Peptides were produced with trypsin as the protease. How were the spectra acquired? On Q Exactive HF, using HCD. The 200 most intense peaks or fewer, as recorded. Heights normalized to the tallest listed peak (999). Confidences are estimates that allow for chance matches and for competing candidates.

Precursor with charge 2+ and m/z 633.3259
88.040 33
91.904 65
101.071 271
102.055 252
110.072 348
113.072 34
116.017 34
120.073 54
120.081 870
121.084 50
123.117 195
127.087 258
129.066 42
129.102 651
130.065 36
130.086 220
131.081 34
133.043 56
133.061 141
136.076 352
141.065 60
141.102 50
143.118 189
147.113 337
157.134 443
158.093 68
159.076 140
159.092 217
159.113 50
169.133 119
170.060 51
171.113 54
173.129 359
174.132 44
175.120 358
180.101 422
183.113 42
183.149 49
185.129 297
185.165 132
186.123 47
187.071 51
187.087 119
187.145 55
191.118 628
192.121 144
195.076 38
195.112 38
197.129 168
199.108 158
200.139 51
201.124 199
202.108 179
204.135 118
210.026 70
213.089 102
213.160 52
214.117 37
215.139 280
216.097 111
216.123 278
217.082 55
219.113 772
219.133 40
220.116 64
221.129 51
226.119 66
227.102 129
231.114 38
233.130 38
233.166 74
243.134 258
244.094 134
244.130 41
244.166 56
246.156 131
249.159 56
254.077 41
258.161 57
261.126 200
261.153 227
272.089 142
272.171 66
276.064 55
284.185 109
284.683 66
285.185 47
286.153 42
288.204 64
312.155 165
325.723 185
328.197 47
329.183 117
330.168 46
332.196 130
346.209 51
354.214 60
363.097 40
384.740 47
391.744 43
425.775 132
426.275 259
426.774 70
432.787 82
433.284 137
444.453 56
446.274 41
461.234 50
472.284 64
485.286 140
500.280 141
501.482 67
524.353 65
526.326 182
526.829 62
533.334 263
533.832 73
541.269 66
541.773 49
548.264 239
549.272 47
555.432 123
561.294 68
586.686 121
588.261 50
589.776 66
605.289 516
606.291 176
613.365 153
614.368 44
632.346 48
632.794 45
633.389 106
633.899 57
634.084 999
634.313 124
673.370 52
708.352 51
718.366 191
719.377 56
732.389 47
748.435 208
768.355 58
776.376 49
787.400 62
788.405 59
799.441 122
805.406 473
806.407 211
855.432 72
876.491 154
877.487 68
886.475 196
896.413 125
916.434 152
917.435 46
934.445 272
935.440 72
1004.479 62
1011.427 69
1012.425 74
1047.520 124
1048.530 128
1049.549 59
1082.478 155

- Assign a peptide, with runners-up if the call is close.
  {"AFLESIGSDQAK": 0.99}

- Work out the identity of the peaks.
  147.113	y1
346.209	y3
605.289	y6
934.445	y9
1047.520	y10
219.113	b2
332.196	b3
461.234	b4
548.264	b5
718.366	b7
805.406	b8
129.102	y1-H2O
130.086	y1-NH3
200.139	y2-H2O
201.124	y2-NH3
328.197	y3-H2O
329.183	y3-NH3
588.261	y6-NH3
916.434	y9-H2O
787.400	b8-H2O
191.118	a2
88.040	immonium D
101.071	immonium Q
102.055	immonium E
120.081	immonium F
121.084	immonium F iso1
192.121	a2 iso1
220.116	b2 iso1
549.272	b5 iso1
606.291	y6 iso1
788.405	b8-H2O iso1
806.407	b8 iso1
917.435	y9-H2O iso1
935.440	y9 iso1
1048.530	y10 iso1